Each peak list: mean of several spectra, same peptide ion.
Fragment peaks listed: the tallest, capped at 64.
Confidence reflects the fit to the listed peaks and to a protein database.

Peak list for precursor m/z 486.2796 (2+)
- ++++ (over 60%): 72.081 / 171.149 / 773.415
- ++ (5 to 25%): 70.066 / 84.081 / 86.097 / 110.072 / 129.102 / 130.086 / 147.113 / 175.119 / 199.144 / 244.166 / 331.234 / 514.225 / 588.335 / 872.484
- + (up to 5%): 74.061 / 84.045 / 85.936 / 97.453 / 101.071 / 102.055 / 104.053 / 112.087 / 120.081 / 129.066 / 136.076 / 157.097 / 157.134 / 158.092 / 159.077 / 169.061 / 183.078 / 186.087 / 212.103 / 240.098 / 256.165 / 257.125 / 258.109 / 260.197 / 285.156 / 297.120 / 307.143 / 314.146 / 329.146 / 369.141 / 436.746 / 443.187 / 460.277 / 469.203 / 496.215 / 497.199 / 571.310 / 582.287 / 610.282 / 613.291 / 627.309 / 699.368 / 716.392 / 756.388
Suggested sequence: VVGQQEAIK
Probability: 0.99
Modifications: none
Calculated mass: 970.5447 Da
Matched intensity: 83%
Bonds covered: 8 of 8
Source protein: Periplasmic nitrate reductase (napA, P33937)
Protein's organism: Escherichia coli
Identified fragments:
y1: 147.113
y2: 260.197
y3: 331.234
y4: 460.277
y5: 588.335
y6: 716.392
y7: 773.415
y8: 872.484
y8++: 436.746
b2: 199.144
b3: 256.165
y1-H2O: 129.102
y1-NH3: 130.086
y5-NH3: 571.310
y6-NH3: 699.368
y7-NH3: 756.388
a2: 171.149
internal-VG: 157.097
internal-GQ-CO: 158.092
internal-GQ: 186.087
internal-QE-H2O: 240.098
internal-QQ: 257.125
internal-QE: 258.109
internal-VGQ: 285.156
internal-GQQ: 314.146
internal-QEA: 329.146
internal-GQQE: 443.187
immonium V: 72.081
immonium E-H2O: 84.045
immonium K-NH3: 84.081
immonium L/I: 86.097
immonium Q: 101.071
immonium E: 102.055

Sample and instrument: Sample species: Escherichia coli. These are HCD spectra.